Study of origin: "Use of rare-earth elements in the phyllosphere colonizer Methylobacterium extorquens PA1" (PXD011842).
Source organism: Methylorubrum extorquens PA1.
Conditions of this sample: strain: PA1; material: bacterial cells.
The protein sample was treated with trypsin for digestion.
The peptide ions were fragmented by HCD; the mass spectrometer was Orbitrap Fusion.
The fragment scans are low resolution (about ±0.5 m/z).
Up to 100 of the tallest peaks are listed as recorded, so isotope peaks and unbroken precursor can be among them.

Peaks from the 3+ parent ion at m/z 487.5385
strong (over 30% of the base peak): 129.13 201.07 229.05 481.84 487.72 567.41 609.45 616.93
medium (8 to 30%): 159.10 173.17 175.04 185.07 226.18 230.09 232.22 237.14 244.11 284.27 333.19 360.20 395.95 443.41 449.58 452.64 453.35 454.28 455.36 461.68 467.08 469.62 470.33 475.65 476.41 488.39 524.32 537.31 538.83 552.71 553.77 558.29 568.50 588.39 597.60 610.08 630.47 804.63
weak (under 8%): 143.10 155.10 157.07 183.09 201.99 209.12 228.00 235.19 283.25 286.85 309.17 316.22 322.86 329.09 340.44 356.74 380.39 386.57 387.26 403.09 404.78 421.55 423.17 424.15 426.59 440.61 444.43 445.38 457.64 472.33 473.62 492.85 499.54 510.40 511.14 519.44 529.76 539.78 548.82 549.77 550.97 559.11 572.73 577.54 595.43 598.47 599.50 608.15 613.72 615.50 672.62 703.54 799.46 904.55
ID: VEVGGDGGC(+57.02)C(+57.02)HTGR - high, 99%
Molecular formula: C55H89N21O22S2; Calculated monoisotopic mass: 1459.5932 Da; Precursor error: +0.3 ppm; Backbone bonds with an ion: 11 of 13; Source protein: Phosphoribosyl-AMP cyclohydrolase (hisI, A0A1S1P026); Residues: 101-114; Measured neutral mass: 1459.594 Da; Order taken from the database: V1-E2
Peak assignments:
  175.04 y1
  201.07 a2
  229.05 b2
  232.22 y2
  333.19 y3
  395.95 y6^2
  452.64 y8^2
  470.33 y4
  481.84 prec-18^3
  510.40 y9^2
  538.83 y10^2
  567.41 y11^2
  616.93 y12^2
  630.47 y5